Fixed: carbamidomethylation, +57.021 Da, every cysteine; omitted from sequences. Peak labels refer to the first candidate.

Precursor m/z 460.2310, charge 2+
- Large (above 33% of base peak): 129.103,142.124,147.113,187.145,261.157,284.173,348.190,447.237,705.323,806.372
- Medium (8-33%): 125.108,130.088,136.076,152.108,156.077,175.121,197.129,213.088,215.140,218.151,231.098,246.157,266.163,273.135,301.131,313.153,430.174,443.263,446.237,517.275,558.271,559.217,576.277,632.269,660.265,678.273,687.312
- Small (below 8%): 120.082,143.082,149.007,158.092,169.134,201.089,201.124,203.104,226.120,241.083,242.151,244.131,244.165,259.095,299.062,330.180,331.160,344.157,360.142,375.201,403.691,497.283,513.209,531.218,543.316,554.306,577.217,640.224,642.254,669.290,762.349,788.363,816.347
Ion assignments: 147.113 (y1); 284.173 (y2); 447.237 (y3); 576.277 (y4); 705.323 (y5); 806.372 (y6); 403.691 (y6++); 215.140 (b2); 129.103 (y1-H2O); 130.088 (y1-NH3); 266.163 (y2-H2O); 558.271 (y4-H2O); 687.312 (y5-H2O); 344.157 (y5-H2O++); 788.363 (y6-H2O); 197.129 (b2-H2O); 187.145 (a2); 203.104 (TE-CO internal); 213.088 (TE-H2O internal); 231.098 (TE internal); 241.083 (EE-H2O internal); 259.095 (EE internal); 273.135 (YH-CO internal); 301.131 (YH internal); 360.142 (TEE internal); 430.174 (EYH internal); 559.217 (EEYH internal); 136.076 (immonium Y)
Peptide candidates:
1. LTEEYHK: 99%
Modifications: none | Calculated mass: 918.4447 Da | Intensity explained: 61% | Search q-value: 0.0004 | Observed mass: 918.447 Da | Stretches of unproven order: none

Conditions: Source organism: Arabidopsis thaliana. Sample conditions: strain: Col-0; genotype: wild type; material: seedlings (cotyledons); treatment: none (no lincomycin); time: 6 days after sowing; extract: soluble protein fraction. Proteolysis: trypsin. Spectra were acquired on Q Exactive.